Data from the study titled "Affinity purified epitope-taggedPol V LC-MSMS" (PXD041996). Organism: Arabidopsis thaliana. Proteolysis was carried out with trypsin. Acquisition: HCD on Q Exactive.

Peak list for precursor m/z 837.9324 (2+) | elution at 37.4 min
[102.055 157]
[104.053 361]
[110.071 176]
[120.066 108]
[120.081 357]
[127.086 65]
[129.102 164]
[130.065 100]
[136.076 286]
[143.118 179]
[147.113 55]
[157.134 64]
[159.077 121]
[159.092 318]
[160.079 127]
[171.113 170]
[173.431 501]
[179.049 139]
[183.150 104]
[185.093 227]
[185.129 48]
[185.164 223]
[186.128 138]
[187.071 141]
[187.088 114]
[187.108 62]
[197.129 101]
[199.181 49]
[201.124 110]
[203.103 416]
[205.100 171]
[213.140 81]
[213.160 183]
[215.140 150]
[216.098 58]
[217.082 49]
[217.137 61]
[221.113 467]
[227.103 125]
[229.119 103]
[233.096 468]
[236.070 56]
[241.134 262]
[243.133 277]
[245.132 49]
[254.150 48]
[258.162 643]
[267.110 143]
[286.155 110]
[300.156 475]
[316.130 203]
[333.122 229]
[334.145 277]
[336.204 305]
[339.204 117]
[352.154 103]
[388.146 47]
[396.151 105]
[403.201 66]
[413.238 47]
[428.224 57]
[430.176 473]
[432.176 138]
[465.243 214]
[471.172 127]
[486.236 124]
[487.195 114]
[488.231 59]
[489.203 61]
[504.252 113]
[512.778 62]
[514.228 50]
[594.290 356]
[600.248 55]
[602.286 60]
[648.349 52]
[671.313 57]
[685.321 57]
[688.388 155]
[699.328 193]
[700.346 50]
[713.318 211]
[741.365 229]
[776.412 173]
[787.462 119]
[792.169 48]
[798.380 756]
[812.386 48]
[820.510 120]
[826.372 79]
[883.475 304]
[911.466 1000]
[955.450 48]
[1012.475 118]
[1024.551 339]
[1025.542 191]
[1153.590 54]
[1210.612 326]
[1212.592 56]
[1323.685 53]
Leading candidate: VVHEEFGILEGLMTT [0.90]
Modified residues: none
Error: +10.0 ppm
Matched intensity: 39%
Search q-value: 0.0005
Cleavage: one end was not made by the enzyme
Fragment ions:
102.055,y1-H2O
104.053,imm. M
110.071,imm. H
120.066,y1
120.081,imm. F
203.103,y2-H2O
221.113,y2
300.156,internal LEG
334.145,y3-H2O
336.204,b3
352.154,y3
396.151,internal HEE
403.201,internal GLMT
413.238,internal GILE
465.243,b4
504.252,y5-H2O
512.778,b9++
594.290,b5
741.365,b6
798.380,b7
911.466,b8
1024.551,b9
1153.590,b10
1210.612,b11
1323.685,b12